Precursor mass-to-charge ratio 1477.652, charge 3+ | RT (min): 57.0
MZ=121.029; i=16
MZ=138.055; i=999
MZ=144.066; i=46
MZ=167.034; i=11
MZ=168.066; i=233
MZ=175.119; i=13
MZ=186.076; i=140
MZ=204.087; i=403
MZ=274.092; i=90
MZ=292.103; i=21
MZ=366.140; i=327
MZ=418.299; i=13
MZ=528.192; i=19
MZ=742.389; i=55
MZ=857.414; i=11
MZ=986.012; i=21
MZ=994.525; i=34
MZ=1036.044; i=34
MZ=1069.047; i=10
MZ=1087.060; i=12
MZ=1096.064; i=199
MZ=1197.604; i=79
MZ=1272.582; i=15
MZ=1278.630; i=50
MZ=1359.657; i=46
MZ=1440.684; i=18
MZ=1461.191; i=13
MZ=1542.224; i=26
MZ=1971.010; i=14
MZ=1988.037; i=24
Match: [+304.2071]-LAN[+2440.8621]LTQGEDQYYLR picked at isotope +2, probability 0.90
Elemental formula: C175[13C]7H291N27[15N]2O96
Calculated monoisotopic mass: 4427.8956 Da
Measured neutral mass: 4429.934 Da (M+2 peak)
Order not shown by the fragments: A2-L4, T5-E8, Q10-L13
Fragment ions: y1 +R (175.119), y5 (742.389), y6 +D (857.414), y10 (1272.582), b1 +[+304.2071]-L (418.299), ox HexNAc fragment (138.055), ox HexNAc fragment (144.066), ox HexNAc-2H2O (168.066), ox HexNAc-H2O (186.076), ox HexNAc (204.087), ox NeuAc-H2O (274.092), ox NeuAc (292.103), ox HexHexNAc (366.140), ox Hex2HexNAc (528.192), Y0^2+ (994.525), Y1^2+ (1096.064), Y2^2+ (1197.604), Y3^2+ (1278.630), Y4^2+ (1359.657), Y5^2+ (1440.684), Y0 (1988.037)

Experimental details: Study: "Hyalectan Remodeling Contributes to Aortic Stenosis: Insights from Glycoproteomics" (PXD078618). This one is from Homo sapiens. Recorded for this sample: material: aortic valve leaflet; extract: guanidine HCl extract, glycopeptide enriched (HILIC-Z); multiplexed groups: control valve, noncalcified and calcified regions of diseased valve, pooled reference. The proteins were cleaved with trypsin. Run on Orbitrap Ascend, fragmented with HCD.